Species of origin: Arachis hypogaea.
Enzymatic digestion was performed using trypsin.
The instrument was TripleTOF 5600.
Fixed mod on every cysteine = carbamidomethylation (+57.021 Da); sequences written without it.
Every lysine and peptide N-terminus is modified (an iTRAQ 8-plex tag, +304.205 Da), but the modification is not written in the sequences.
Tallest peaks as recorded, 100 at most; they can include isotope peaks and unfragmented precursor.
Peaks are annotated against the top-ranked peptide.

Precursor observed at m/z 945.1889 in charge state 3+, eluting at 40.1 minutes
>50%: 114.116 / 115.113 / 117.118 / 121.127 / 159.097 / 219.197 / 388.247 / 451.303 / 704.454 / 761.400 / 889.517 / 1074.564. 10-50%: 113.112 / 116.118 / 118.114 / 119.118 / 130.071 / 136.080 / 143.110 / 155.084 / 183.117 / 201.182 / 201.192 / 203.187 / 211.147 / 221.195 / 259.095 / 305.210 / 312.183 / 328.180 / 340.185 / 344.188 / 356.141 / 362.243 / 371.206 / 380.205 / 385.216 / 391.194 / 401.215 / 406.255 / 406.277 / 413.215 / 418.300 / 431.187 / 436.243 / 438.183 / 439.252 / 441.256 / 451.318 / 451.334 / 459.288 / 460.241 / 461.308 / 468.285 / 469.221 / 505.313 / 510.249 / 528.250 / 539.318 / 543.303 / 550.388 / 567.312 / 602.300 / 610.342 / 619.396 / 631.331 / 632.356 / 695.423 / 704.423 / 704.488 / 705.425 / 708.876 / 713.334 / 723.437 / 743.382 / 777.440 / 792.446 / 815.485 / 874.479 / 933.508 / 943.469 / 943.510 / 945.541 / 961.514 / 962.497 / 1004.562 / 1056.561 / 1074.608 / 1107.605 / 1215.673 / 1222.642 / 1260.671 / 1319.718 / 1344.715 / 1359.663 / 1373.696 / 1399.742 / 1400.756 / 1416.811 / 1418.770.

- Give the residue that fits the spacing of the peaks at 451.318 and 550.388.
  For a gap of 99.070, the match is valine (V), with residue mass 99.068.

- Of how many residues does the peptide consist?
  It has 21 residues.

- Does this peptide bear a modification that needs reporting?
  No, none.

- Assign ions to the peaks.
  451.318 is y1, 550.388 is y2, 704.454 is y4, 406.255 is b1, 632.356 is b3, 761.400 is b4, 874.479 is b5, 961.514 is b6, 1074.608 is b7, 1260.671 is b8, 1418.770 is b10, 815.485 is y5-17, 743.382 is b4-18, 943.510 is b6-18, 305.210 is intact tag, 113.112 is reporter ion, 114.116 is reporter ion, 115.113 is reporter ion, 116.118 is reporter ion, 117.118 is reporter ion, 118.114 is reporter ion, 119.118 is reporter ion

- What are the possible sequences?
  TPEELSIWTGPPFANGQPGVK (very strong)

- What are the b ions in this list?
  b1, b3, b4, b5, b6, b7, b8 and b10.

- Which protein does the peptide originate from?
  Eukaryotic translation initiation factor 2A (Ahy_B10g102878, A0A444X2Q7), residues 31 to 51 (other genes whose proteins hold it: 1).